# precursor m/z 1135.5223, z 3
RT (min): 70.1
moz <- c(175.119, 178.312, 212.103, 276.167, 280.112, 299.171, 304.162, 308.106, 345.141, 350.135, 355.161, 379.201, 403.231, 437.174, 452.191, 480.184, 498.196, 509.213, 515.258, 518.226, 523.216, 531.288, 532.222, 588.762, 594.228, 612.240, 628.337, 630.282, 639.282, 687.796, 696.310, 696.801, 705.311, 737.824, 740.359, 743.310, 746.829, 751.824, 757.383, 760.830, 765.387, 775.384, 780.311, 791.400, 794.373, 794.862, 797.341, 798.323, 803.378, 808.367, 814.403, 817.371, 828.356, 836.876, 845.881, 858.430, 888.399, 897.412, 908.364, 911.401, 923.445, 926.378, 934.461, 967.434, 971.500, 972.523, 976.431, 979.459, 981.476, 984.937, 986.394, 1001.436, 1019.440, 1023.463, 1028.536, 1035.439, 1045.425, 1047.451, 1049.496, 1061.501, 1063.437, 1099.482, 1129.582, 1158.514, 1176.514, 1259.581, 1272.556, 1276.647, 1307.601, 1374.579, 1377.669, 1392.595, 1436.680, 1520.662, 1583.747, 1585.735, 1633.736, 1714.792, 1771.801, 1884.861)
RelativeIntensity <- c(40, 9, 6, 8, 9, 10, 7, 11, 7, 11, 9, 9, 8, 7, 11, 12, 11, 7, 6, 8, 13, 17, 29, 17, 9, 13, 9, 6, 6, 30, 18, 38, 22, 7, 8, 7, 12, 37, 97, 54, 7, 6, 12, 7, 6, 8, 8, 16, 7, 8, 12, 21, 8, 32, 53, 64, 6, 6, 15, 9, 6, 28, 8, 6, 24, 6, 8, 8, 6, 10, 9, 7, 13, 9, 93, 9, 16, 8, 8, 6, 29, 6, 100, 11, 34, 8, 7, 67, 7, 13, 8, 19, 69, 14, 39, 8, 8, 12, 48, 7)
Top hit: EGSSHNWQHITDQIGMFC(+57.02)FTGLTPEQVER
Estimated confidence: very high, 99%
Runners-up: nothing close
Modifications: carbamidomethylation on C18
Chemical formula: C147H218N42O48S2
Calculated mass: 3403.5350 Da
Precursor mass error: +3.0 ppm
Matched intensity: 79%
Backbone bonds with an ion: 23 of 28
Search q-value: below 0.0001
From protein: Aspartate aminotransferase (GOT2, A0A6J2F845)
Residues: 365-393
Measured neutral mass: 3403.545 Da
Fragment annotation: 175.119 = y1 | 304.162 = y2 | 403.231 = y3 | 531.288 = y4 | 757.383 = y6 | 379.201 = y6++ | 858.430 = y7 | 971.500 = y8 | 1028.536 = y9 | 1129.582 = y10 | 1276.647 = y11 | 1436.680 = y12 | 1583.747 = y13 | 1714.792 = y14 | 1771.801 = y15 | 498.196 = b5 | 612.240 = b6 | 798.323 = b7 | 926.378 = b8 | 1063.437 = b9 | 532.222 = b9++ | 1176.514 = b10 | 588.762 = b10++ | 639.282 = b11++ | 1392.595 = b12 | 696.801 = b12++ | 1520.662 = b13 | 760.830 = b13++ | 1633.736 = b14 | 817.371 = b14++ | 845.881 = b15++ | 911.401 = b16++ | 984.937 = b17++ | 740.359 = y6-NH3 | 480.184 = b5-H2O | 594.228 = b6-H2O | 780.311 = b7-H2O | 908.364 = b8-H2O | 1045.425 = b9-H2O | 523.216 = b9-H2O++ | 1158.514 = b10-H2O | 630.282 = b11-H2O++ | 1374.579 = b12-H2O | 687.796 = b12-H2O++ | 751.824 = b13-H2O++ | 808.367 = b14-H2O++ | 836.876 = b15-H2O++ | 976.431 = b17-NH3++ | 1035.439 = a9 | 280.112 = internal-FC(+57.02)-CO | 299.171 = internal-QIG | 308.106 = internal-FC(+57.02) | 345.141 = internal-TDQ | 355.161 = internal-PEQ

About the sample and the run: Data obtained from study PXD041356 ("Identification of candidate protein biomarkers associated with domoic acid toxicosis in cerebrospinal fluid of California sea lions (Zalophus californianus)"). Sampled organism(s): Zalophus californianus. The proteins had been digested by trypsin. Acquisition was done on Orbitrap Fusion Lumos.